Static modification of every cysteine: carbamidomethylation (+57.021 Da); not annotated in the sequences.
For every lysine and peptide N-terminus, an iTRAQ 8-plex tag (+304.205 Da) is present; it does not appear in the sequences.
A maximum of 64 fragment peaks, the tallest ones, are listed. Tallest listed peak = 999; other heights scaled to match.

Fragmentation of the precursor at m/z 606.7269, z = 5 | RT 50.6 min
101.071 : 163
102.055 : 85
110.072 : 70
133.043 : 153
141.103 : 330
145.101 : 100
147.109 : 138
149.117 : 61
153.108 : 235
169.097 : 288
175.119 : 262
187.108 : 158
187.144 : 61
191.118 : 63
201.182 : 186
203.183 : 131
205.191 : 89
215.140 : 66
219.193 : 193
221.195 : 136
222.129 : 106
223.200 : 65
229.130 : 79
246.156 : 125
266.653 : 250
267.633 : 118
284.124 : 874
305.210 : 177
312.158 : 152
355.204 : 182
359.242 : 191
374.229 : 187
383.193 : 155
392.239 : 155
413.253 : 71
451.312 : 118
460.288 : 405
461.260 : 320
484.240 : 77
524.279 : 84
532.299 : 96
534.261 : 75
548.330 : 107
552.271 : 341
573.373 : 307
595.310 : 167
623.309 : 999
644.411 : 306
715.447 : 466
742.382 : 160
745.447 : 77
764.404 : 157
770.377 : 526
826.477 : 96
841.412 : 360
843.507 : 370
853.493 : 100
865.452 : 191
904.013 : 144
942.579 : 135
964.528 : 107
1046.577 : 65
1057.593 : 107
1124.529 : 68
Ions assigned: y1 +R 175.119 | y2 +A 246.156 | y3 +L 359.242 | y4 +T 460.288 | y5 +L 573.373 | y6 +A 644.411 | y7 +A 715.447 | y8 +Q 843.507 | y9 +V 942.579 | y10 +D 1057.593 | y11(2+) +K 745.447 | y13(2+) +SE 853.493 | y14(2+) +T 904.013 | y17(2+) +ADV 1046.577 | b1 +S 392.239 | b2 +C 552.271 | b3 +A 623.309 | b4 +F 770.377 | b5 +A 841.412 | b8 +PAD 1124.529 | y2-NH3 229.130 | y8-NH3 826.477 | y8-H2O(2+) 413.253 | b2-H2O 534.261 | a2 524.279 | a3 595.310 | a4 742.382 | int(AP-CO) 141.103 | int(AP) 169.097 | int(LT-CO) 187.144 | int(LT) 215.140 | int(PAD) 284.124 | int(PADV) 383.193 | int(PADVT) 484.240 | int(KD) 548.330 | int(SEKD) 764.404 | imm(Q) 101.071 | imm(E) 102.055 | imm(C(cam)) 133.043 | intact tag 305.210
Plausible peptides:
1. SCAFAPADVTSEKDVQAALTLAR (99%)
Mods: only the fixed ones | Molecular formula: C117[13C]14H217N35[15N]2O42S | Calculated mass: 3028.6113 Da | Share of listed intensity explained: 72% | Backbone bonds with an ion: 20 of 22 | Source protein: 3-hydroxyacyl-CoA dehydrogenase type-2 (HSD17B10, A0A452F0G2) | Location: 57-79 | Neutral mass: 3028.598 Da | Residues whose order the peaks leave open: A7-D8, S11-E12

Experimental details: The sample comes from Capra hircus. Ovarian proteins extracted, trypsin digested, iTRAQ labelled and pooled; Easy-nLC 1200 C18 nano-LC (60 min gradient) coupled to Orbitrap Exploris 480, nano-ESI positive, data-dependent acquisition with HCD. Conditions of this sample: strain: Anhui white goat; material: ovary; itraq mix: prepubertal and pubertal ovaries. The digest was prepared with trypsin.